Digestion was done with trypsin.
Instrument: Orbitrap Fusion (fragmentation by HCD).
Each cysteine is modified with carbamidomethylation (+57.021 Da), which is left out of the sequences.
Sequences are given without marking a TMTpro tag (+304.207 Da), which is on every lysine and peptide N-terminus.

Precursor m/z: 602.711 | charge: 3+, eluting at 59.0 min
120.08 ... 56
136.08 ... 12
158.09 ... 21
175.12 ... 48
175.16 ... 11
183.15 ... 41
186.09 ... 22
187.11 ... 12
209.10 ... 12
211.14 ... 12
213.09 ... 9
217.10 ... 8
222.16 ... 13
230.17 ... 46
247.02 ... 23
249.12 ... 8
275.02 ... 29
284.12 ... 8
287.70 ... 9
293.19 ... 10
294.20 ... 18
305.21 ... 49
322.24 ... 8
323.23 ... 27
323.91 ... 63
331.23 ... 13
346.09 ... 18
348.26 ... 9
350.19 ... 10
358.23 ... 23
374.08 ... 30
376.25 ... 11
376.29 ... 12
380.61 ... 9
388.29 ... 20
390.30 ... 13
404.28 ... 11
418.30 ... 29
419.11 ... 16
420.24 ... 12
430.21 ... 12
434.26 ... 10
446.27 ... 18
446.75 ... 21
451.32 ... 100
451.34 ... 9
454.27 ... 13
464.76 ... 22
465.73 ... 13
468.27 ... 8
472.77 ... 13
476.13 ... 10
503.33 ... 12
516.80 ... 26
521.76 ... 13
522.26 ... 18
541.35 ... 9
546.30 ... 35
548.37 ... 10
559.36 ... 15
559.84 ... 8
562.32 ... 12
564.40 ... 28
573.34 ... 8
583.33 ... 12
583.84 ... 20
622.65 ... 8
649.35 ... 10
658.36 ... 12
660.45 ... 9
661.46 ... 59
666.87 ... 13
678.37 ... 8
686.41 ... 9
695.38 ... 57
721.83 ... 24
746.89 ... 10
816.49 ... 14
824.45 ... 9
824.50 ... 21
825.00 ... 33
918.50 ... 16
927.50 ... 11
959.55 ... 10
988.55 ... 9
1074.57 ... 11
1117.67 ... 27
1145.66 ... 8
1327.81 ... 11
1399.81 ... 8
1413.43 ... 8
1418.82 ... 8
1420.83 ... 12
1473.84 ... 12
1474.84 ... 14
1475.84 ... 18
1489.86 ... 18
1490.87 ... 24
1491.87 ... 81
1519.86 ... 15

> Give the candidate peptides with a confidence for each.
LRETMPLPLK
How sure: 99%

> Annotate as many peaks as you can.
287.70: b(2) 2+
305.21: cleaved tag
331.23: y(3) 2+
390.30: a(1)
418.30: b(1)
451.32: y(1)
468.27: b(5) 2+
516.80: b(6) 2+
564.40: y(2)
573.34: b(7) 2+
661.46: y(3)
686.41: b(3)-NH3
918.50: b(5)-NH3
1117.67: a(7)
1145.66: b(7)

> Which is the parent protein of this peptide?
Regulator of G-protein signaling 7-binding protein (Rgs7bp, Q5FVH8), residues 216 to 225.

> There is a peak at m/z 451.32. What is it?
Identity of m/z 451.32: y(1) - the last residue (K), charge 1+.